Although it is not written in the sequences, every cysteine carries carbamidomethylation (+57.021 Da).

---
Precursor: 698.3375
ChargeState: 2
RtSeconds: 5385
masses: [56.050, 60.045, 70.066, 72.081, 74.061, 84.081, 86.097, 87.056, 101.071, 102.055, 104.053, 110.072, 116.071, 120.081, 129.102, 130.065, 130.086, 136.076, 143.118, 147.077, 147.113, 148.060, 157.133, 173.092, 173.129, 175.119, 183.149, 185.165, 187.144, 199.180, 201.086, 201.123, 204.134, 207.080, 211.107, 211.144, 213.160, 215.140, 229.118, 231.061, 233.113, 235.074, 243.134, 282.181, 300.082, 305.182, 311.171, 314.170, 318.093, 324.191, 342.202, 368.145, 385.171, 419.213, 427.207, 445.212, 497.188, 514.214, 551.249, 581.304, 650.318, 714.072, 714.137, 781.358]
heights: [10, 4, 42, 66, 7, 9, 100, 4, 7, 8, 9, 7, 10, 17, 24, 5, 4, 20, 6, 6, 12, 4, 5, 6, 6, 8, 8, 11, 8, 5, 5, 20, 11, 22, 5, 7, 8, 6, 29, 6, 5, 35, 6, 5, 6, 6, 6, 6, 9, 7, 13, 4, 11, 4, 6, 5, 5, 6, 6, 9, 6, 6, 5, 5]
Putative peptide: M(ox)SPLAVMVTMDGK - 0.99
Elemental formula: C58H102N14O19S3
Monoisotopic mass: 1394.6608 Da
Bond coverage: 7 of 12
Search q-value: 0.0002
Protein: Lactamase (CNAG_03232, J9VQE1)
Location: 259-271
Taxon: Cryptococcus neoformans
Order not fixed by the main ion series: M1-S2, P3-L4, A5-V6, T9-D11
Labelled peaks:
147.113	y(1)
204.134	y(2)
551.249	y(5)
650.318	y(6)
781.358	y(7)
581.304	y(11)++
235.074	b(2)
445.212	b(4)
129.102	y(1)-H2O
130.086	y(1)-NH3
207.080	a(2)
173.129	internal VT-CO
183.149	internal PL-CO
201.123	internal VT
211.144	internal PL
282.181	internal PLA
60.045	imm(S)
70.066	imm(P)
72.081	imm(V)
74.061	imm(T)
84.081	imm(K-NH3)
86.097	imm(L/I)
104.053	imm(M)

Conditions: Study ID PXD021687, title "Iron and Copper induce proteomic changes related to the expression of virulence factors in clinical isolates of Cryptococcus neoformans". The sample originates from Cryptococcus neoformans VNI. Recorded for this sample: strain: clinical isolate 2807 (VNI); material: cytoplasmic protein extract of yeast cells; medium: minimal medium. Peptides were produced with trypsin as the protease. Mass spectrometer used: Q Exactive HF.